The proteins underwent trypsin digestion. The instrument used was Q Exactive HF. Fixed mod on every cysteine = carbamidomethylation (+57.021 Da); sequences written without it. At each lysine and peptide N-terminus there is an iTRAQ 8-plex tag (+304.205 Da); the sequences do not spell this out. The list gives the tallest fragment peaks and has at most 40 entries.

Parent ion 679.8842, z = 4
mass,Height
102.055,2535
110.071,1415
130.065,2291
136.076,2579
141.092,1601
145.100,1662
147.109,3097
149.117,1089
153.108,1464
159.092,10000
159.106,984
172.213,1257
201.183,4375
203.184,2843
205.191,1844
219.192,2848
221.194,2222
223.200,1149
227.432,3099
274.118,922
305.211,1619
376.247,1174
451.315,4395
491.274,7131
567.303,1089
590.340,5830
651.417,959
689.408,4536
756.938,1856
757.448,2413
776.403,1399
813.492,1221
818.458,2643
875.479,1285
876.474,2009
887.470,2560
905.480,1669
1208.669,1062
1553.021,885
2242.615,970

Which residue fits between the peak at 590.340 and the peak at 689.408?
Peak-to-peak difference 99.068; matches valine (V), residue mass 99.068.

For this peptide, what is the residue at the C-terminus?
Lysine, K.

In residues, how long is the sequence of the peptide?
16 amino acid residues.

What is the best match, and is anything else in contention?
1. ADVVESWIGEKENSLK | 0.99

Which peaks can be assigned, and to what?
451.315 -> y1, 756.938 -> y8++, 376.247 -> b1, 491.274 -> b2, 590.340 -> b3, 689.408 -> b4, 905.480 -> b6, 887.470 -> b6-H2O, 274.118 -> internal-SW, 102.055 -> Imm-E, 159.092 -> Imm-W, 305.211 -> cleaved tag

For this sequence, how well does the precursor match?
The calculated m/z equals 679.8876; accordingly, the error equals -4.9 ppm.